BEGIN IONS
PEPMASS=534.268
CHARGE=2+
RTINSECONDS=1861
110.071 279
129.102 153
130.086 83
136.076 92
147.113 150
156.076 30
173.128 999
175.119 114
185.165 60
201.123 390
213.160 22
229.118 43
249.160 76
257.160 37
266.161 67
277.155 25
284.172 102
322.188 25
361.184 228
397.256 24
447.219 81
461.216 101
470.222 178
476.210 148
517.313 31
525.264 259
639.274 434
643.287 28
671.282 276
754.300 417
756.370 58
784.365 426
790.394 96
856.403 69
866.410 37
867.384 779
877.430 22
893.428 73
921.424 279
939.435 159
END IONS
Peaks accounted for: 147.113 is y1, 284.172 is y2, 397.256 is y3, 671.282 is b5, 784.365 is b6, 921.424 is b7, 461.216 is b7^2, 129.102 is y1-H2O, 130.086 is y1-NH3, 266.161 is y2-H2O, 643.287 is a5, 756.370 is a6, 893.428 is a7, 525.264 is precursor-H2O^2, 110.071 is H immonium
Leading candidate: C[+39.9949]LREEIHK
Conf.: less likely

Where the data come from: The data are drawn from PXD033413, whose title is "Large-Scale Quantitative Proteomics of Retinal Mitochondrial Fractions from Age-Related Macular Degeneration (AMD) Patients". Species of origin: Homo sapiens. The sample: material: retinal pigment epithelium, organelle-enriched fraction; clinical group: early AMD (Minnesota Grading System stage 2). The protein sample was treated with trypsin for digestion. Instrument for these spectra: Orbitrap Fusion Lumos.